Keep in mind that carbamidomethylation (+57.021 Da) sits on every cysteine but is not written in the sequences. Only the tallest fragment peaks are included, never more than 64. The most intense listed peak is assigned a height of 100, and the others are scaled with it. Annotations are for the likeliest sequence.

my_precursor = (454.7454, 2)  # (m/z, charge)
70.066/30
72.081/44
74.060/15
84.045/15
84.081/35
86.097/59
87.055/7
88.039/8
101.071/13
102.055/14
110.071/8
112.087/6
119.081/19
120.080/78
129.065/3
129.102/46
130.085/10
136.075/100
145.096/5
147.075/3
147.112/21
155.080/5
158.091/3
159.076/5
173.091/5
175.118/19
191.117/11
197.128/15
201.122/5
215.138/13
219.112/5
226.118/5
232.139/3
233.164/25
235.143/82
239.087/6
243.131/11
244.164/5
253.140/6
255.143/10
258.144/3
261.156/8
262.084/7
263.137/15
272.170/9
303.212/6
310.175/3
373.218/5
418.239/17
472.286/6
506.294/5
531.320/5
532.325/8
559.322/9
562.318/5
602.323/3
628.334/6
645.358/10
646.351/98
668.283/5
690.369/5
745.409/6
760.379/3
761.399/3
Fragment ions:
| m/z | ion |
|---|---|
| 175.118 | y1 +R |
| 272.170 | y2 +P |
| 373.218 | y3 +T |
| 472.286 | y4 +V |
| 559.322 | y5 +S |
| 646.351 | y6 +S |
| 745.409 | y7 +V |
| 263.137 | b2 +YV |
| 158.091 | y1-NH3 |
| 255.143 | y2-NH3 |
| 628.334 | y6-H2O |
| 235.143 | a2 |
| 201.122 | internal-VT |
| 70.066 | immonium P |
| 72.081 | immonium V |
| 74.060 | immonium T |
| 112.087 | immonium R-NH3 |
| 136.075 | immonium Y |
Putative peptide: YVSSVTPR (confident)
Elemental formula: C40H65N11O13
Explained intensity: 46%
Bonds covered: 7 of 7
Neutral mass: 907.476 Da
Order taken from the database: none

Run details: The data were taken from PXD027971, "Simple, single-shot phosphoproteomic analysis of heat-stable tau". Organisms in this study: Macaca mulatta and Rattus norvegicus. Conditions of this sample: material: dorsolateral prefrontal cortex; time: 15.5 years of age; age group: young; extract: heat-stable fraction, total lysate (unenriched). Cleavage enzyme: trypsin. Mass spectrometer used: Q Exactive.